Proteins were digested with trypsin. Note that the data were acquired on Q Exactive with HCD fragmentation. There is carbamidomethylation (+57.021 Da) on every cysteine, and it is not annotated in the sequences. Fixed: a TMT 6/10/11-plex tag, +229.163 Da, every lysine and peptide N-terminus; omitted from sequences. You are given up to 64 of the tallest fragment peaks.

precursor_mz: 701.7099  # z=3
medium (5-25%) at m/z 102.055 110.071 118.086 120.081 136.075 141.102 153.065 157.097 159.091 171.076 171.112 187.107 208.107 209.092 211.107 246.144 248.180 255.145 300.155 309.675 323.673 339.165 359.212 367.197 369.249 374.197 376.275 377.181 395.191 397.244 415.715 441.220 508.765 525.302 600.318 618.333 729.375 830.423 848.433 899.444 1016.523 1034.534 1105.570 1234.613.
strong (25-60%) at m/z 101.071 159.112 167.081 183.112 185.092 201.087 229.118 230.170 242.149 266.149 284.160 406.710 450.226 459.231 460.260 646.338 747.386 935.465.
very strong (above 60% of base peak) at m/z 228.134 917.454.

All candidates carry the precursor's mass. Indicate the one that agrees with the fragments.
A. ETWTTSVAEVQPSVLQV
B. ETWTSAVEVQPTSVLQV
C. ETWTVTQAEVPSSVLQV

Answer: A (ETWTTSVAEVQPSVLQV). The b and y ions that match come to 11 for A, 6 for B and 6 for C.

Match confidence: 99%
Fragment matches:
immonium Q: 101.071
immonium E: 102.055
y1: 118.086
immonium W: 159.091
y2-H2O: 228.134
y2-NH3: 229.118
whole tag: 230.170
y2: 246.144
int. PSV-H2O: 266.149
int. PSV: 284.160
int. VAE: 300.155
b1: 359.212
int. PSVL: 397.244
b2: 460.260
int. PSVLQ: 525.302
b3: 646.338
b4-H2O: 729.375
b4: 747.386
b5-H2O: 830.423
b5: 848.433
b6-H2O: 917.454
b6: 935.465
b7-H2O: 1016.523
b7: 1034.534
b8: 1105.570
b9: 1234.613